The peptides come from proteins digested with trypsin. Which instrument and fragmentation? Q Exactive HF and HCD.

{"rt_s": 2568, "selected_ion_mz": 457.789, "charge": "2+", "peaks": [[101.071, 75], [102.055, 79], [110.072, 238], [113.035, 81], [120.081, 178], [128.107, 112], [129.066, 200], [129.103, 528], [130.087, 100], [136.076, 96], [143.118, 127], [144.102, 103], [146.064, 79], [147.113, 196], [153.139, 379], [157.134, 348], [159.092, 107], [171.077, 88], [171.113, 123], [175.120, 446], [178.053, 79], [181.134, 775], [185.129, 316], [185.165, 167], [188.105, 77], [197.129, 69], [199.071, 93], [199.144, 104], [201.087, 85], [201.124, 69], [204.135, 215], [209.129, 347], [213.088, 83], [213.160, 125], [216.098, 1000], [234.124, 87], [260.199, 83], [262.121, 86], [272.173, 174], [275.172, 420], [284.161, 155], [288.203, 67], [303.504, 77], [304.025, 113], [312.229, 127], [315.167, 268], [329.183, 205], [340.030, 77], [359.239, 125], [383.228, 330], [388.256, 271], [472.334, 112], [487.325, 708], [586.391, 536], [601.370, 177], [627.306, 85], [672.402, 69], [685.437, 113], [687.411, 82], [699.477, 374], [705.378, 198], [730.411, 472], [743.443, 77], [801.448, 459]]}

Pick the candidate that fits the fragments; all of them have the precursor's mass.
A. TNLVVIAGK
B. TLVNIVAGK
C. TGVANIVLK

Chosen: A (TNLVVIAGK). The number of matched b and y ions is 9 for A, 5 for B and 4 for C.

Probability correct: 99%
Fragment ions: 147.11 = y1, 204.14 = y2, 275.17 = y3, 388.26 = y4, 487.33 = y5, 586.39 = y6, 699.48 = y7, 216.10 = b2, 329.18 = b3, 129.10 = y1-H2O, 130.09 = y1-NH3, 199.07 = b2-NH3, 188.11 = a2, 312.23 = internal LVV